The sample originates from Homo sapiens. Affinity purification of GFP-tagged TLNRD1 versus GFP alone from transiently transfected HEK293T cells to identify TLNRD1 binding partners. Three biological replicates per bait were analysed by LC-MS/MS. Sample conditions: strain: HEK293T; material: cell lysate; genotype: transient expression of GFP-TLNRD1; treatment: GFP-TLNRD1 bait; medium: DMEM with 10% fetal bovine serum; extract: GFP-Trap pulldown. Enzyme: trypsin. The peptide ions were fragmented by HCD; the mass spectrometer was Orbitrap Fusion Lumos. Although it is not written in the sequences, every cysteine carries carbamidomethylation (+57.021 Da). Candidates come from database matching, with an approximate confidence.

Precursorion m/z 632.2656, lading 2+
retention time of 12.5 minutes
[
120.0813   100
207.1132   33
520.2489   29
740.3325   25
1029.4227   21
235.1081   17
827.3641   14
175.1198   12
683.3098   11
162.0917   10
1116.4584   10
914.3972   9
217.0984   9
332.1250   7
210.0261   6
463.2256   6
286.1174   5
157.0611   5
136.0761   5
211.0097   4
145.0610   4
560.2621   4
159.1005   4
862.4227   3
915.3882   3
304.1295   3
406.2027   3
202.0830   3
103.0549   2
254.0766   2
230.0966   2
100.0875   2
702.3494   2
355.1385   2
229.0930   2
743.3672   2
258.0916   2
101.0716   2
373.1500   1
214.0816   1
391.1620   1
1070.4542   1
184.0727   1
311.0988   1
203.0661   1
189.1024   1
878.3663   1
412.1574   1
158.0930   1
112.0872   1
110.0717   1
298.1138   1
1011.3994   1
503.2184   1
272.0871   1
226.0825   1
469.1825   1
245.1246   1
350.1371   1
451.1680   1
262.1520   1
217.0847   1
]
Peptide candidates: {"FSS[+27.9949]SSGYGGGSSR": "90%"}
Mods: formylation on S3
Formula: C51H74N16O22
Precursor mass error: +0.2 ppm
Matched intensity: 79%
Bond coverage: 11 of 12
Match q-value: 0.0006
Protein match: Keratin, type I cytoskeletal 9 (KRT9, P35527)
Organism: Homo sapiens
Order not fixed by the main ion series: G10-S11
Matched peaks: 120.0813 F immonium, 207.1132 a2+, 520.2489 y6+, 740.3325 y8+, 1029.4227 y11+, 235.1081 b2+, 827.3641 y9+, 175.1198 y1+, 683.3098 y7+, 1116.4584 y12+, 914.3972 y10+, 217.0984 b2-H2O+, 332.1250 b3-H2O+, 463.2256 y5+, 136.0761 Y immonium, 145.0610 SG internal, 406.2027 y4+, 202.0830 GGS internal, 184.0727 GGS-H2O internal, 203.0661 SS[+27.9949] internal, 158.0930 y1-NH3+, 112.0872 R-NH3 immonium, 503.2184 y6-NH3+, 245.1246 y2-NH3+, 350.1371 b3+, 262.1520 y2+